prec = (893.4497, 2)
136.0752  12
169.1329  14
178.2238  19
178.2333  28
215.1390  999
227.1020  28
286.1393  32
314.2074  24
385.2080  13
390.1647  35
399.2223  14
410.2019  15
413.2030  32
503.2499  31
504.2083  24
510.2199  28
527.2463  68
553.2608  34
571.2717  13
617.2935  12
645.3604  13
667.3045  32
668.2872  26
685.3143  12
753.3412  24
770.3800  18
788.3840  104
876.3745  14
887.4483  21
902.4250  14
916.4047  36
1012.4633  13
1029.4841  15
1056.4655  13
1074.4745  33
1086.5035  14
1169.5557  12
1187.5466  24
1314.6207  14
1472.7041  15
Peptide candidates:
1. GTPTAE(+14.02)NPEYLGLDVPV: 40%
Precursor neutral mass: 1784.885 Da
Assigned peaks:
- 215.1390: y2
- 314.2074: y3
- 571.2717: b6
- 685.3143: b7
- 1074.4745: b10
- 410.2019: b5-H2O
- 553.2608: b6-H2O
- 667.3045: b7-H2O
- 668.2872: b7-NH3
- 1056.4655: b10-H2O
- 1169.5557: b11-H2O
- 227.1020: internal PE
- 286.1393: internal GLD
- 385.2080: internal GLDV
- 390.1647: internal PEY
- 399.2223: internal LGLD
- 413.2030: internal PTAE(+14.02)
- 503.2499: internal PEYL
- 504.2083: internal NPEY
- 527.2463: internal PTAE(+14.02)N
- 136.0752: imm(Y)

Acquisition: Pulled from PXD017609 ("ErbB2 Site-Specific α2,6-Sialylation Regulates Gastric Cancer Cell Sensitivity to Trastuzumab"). The specimen is from Homo sapiens. Protease: trypsin. Precursors were fragmented using HCD; instrument: Orbitrap Fusion.